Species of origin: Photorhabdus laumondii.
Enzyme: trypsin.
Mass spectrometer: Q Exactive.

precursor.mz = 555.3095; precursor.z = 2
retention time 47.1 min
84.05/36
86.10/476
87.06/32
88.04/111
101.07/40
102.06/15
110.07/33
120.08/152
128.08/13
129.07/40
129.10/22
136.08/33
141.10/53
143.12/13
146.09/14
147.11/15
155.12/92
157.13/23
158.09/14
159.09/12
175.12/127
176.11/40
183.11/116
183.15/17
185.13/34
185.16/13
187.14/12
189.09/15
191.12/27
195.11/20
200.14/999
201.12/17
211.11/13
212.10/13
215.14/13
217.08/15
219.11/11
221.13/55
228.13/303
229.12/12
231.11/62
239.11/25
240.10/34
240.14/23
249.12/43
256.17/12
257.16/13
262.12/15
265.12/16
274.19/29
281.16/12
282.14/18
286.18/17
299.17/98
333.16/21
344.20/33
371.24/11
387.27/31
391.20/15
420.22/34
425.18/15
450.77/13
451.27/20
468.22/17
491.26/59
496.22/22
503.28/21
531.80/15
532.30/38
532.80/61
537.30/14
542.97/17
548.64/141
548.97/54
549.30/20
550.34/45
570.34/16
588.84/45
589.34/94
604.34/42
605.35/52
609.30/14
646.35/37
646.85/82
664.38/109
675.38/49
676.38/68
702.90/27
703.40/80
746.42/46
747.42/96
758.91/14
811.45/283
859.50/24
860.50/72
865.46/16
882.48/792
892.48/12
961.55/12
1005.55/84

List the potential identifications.
NIAFNYIVR (confidence 99%)

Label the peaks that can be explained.
| m/z | ion |
|---|---|
| 200.14 | a2 |
| 882.48 | y7 |
| 86.10 | imm L/I |
| 228.13 | b2 |
| 811.45 | y6 |
| 120.08 | imm F |
| 175.12 | y1 |
| 664.38 | y5 |
| 299.17 | b3 |
| 550.34 | y4 |
| 185.13 | int(IA) |
| 136.08 | imm Y |
| 87.06 | a1 |
| 387.27 | y3 |
| 274.19 | y2 |
| 191.12 | int(AF-CO) |
| 157.13 | int(IA-CO) |
| 496.22 | int(AFNY) |
| 333.16 | int(AFN) |
| 282.14 | b3-NH3 |
| 865.46 | y7-NH3 |
| 425.18 | int(FNY) |
| 391.20 | int(NYI) |
| 262.12 | int(FN) |
| 158.09 | y1-NH3 |
| 211.11 | b2-NH3 |
| 257.16 | y2-NH3 |
| 281.16 | b3-H2O |
| 219.11 | int(AF) |
Likely also present: FTLAALASTGR [z=2] - b2 249.12, y4 420.22, y5 491.26, y6 604.34, y7 675.38, y8 746.42, y9 859.50